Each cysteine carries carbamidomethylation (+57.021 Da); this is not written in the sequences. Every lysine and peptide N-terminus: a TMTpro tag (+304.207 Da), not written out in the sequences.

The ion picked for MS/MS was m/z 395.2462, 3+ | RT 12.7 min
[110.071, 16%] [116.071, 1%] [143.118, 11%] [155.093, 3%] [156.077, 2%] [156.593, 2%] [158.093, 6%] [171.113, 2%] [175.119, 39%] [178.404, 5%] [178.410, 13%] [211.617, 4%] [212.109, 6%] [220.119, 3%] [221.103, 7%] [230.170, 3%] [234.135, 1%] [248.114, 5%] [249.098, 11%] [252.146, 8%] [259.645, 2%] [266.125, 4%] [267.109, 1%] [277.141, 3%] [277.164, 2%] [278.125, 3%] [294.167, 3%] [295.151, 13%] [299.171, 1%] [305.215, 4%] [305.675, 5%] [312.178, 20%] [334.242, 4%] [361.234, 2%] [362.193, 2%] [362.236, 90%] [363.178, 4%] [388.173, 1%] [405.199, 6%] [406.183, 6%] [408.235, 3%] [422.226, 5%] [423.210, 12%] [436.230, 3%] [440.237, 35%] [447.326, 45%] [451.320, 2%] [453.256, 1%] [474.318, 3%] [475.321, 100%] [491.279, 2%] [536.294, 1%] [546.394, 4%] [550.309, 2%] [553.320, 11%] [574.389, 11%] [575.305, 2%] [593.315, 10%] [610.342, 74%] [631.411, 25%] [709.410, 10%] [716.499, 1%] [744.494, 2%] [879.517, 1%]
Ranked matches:
1. GLVGLQHR 0.99
Modifications: only the fixed ones | Elemental formula: C46[13C]7H91N15[15N]2O13 | Matched intensity: 84% | Cleavages seen: 7 of 7 | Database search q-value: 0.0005 | From protein: Amidophosphoribosyltransferase (PPAT, Q06203) | Residues: 36-43 | Taxon: Homo sapiens | Specificity: one end was not made by the enzyme
Peak assignments: immonium H (110.071), GL-28 internal (143.118), y2^2+ (156.593), y1-17 (158.093), GL internal (171.113), y1 (175.119), y3-17^2+ (212.109), QH internal (266.125), y4^2+ (277.164), y2-18 (294.167), y2-17 (295.151), GLQ internal (299.171), intact tag (305.215), y5^2+ (305.675), y2 (312.178), a1 (334.242), b1 (362.236), y3-18 (422.226), y3-17 (423.210), GLQH internal (436.230), y3 (440.237), a2 (447.326), b2 (475.321), y4-17 (536.294), a3 (546.394), y4 (553.320), b3 (574.389), y5-17 (593.315), y5 (610.342), b4 (631.411), y6 (709.410), a5 (716.499), b5 (744.494)

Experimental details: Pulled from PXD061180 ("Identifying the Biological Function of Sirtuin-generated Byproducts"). Species: Homo sapiens. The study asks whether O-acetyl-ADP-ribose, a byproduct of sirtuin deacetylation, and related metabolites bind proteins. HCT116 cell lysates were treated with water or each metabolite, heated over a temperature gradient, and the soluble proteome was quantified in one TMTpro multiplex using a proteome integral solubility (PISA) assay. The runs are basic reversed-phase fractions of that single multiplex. Sample details: strain: HCT116; material: cell lysate; extract: soluble fraction after 48-58 °C heat gradient; multiplexed treatments: water control, O-acetyl-ADP-ribose, ADP-ribose, nicotinamide, NAD, AMP (1 mM each). The digestion used trypsin. Measured on Orbitrap Fusion Lumos (HCD).